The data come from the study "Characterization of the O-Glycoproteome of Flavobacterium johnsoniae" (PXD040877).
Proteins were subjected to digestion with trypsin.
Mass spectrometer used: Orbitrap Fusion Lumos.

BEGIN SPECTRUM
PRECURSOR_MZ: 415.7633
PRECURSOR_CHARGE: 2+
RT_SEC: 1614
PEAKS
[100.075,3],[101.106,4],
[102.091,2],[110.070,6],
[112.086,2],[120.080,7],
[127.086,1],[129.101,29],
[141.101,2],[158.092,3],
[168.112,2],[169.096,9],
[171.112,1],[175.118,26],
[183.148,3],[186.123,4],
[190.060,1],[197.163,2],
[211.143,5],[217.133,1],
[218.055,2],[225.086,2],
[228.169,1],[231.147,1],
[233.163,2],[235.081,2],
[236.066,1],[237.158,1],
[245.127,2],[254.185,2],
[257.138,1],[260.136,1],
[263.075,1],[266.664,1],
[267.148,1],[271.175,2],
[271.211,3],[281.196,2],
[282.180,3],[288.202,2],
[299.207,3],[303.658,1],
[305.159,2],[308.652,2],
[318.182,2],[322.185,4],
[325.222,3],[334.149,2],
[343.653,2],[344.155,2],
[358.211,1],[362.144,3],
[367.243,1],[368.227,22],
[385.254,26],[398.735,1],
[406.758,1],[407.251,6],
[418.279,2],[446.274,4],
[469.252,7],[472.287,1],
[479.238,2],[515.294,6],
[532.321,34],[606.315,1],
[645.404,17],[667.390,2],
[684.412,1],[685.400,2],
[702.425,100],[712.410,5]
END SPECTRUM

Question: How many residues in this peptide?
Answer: 7 residues in total.

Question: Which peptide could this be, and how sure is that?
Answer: KGIFPLR (almost certain)

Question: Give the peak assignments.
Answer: a1 at 101.106, imm. R-NH3 at 112.086, imm. F at 120.080, y1-NH3 at 158.092, b2-H2O at 168.112, b2-NH3 at 169.096, int. GI at 171.112, y1 at 175.118, int. PL-CO at 183.148, b2 at 186.123, int. PL at 211.143, int. FP-CO at 217.133, int. FP at 245.127, y4++ at 266.664, y2-NH3 at 271.175, a3 at 271.211, b3-H2O at 281.196, b3-NH3 at 282.180, y2 at 288.202, b3 at 299.207, int. GIF at 318.182, int. IFP at 358.211, y3-H2O at 367.243, y3-NH3 at 368.227, y3 at 385.254, p-H2O++ at 406.758, p-NH3++ at 407.251, a4 at 418.279, b4 at 446.274, y4-NH3 at 515.294, y4 at 532.321, y5 at 645.404, y6-NH3 at 685.400, y6 at 702.425

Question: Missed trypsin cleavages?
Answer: Number missed: 1, directly after K1.

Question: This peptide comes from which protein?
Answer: CheR glutamate methyltransferase-like protein (Fjoh_3352, A5FEK2), residues 144 to 150.

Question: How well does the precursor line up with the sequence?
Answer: The computed m/z is 415.7660; the error is therefore -6.4 ppm.